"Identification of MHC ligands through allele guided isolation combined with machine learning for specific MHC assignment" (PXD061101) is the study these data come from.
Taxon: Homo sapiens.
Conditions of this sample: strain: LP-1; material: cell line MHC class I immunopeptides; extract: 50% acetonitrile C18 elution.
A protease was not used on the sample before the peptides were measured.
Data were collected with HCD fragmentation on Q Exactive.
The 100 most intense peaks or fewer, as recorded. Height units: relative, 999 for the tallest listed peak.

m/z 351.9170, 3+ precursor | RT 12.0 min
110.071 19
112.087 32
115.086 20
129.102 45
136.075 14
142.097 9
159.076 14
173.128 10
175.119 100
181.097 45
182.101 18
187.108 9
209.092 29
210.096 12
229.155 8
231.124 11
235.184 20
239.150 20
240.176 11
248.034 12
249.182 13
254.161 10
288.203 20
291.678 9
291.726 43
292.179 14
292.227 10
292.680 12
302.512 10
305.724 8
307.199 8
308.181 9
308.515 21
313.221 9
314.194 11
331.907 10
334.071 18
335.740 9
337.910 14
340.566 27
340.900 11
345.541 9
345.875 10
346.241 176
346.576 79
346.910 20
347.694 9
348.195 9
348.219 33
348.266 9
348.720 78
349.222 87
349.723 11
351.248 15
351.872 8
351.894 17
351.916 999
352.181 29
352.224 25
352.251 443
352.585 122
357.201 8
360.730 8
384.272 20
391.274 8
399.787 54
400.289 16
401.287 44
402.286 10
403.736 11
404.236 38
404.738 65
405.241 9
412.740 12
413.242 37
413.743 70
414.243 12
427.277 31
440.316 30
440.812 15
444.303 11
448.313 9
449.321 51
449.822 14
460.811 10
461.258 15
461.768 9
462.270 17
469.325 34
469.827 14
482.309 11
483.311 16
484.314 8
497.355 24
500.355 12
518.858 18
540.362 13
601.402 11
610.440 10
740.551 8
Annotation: y1 at 175.119, y3 at 444.303, y5^2 at 335.740, y6^2 at 399.787, b3 at 384.272, b4 at 497.355, b4^2 at 249.182, b5 at 610.440, b5^2 at 305.724, b7^2 at 440.316, y2-NH3 at 314.194, y3-NH3 at 427.277, y4-NH3 at 540.362, y6-NH3^2 at 391.274, y7-NH3^2 at 469.325, b2-NH3 at 239.150, b4-H2O^2 at 240.176, p-NH3^3 at 346.241, p^3 at 351.916, R-NH3 immonium at 112.087, p-NH3^3 13C at 346.576, p-NH3^3 13C2 at 346.910, p^3 13C at 352.251, p^3 13C2 at 352.585, y6^2 13C at 400.289, y7-NH3^2 13C at 469.827
Match: VRKLIIRR [tentative]; else VRKLILRR [tentative]
I/L variants: identical fragment masses.
Neutral mass: 1052.729 Da